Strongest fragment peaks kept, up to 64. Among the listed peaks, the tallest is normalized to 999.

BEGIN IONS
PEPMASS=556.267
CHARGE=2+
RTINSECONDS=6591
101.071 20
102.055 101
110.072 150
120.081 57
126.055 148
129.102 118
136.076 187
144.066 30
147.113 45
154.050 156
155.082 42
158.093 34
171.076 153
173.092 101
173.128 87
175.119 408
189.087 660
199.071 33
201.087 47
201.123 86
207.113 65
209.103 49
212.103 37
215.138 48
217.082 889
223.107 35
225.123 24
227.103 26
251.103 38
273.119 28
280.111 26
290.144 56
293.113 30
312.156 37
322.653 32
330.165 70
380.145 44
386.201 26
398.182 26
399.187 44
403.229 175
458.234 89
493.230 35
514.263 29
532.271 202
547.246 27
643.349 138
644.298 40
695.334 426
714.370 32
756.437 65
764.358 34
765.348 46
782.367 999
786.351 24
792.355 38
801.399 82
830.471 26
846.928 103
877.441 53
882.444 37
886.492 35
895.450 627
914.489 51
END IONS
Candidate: SELSYELDR
Estimated probability: 99%
Modifications: none; Elemental formula: C47H74N12O19; Share of listed intensity explained: 71%; Source protein: Tektin-5 (TEKT5, Q96M29); Position in protein: 153-161
Marked peaks: 175.119 (y1 +R), 290.144 (y2 +D), 403.229 (y3 +L), 532.271 (y4 +E), 695.334 (y5 +Y), 782.367 (y6 +S), 895.450 (y7 +L), 217.082 (b2 +SE), 330.165 (b3 +L), 158.093 (y1-NH3), 273.119 (y2-NH3), 386.201 (y3-NH3), 514.263 (y4-H2O), 764.358 (y6-H2O), 877.441 (y7-H2O), 199.071 (b2-H2O), 312.156 (b3-H2O), 399.187 (b4-H2O), 189.087 (a2), 173.128 (int. LS-CO), 201.123 (int. LS), 223.107 (int. SY-CO), 251.103 (int. SY), 293.113 (int. YE), 380.145 (int. SYE), 493.230 (int. ELSY), 102.055 (Imm-E), 136.076 (Imm-Y)

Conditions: Source species: Homo sapiens. The sample: material: ejaculated spermatozoa. The proteins underwent trypsin digestion. Fragmentation technique: HCD.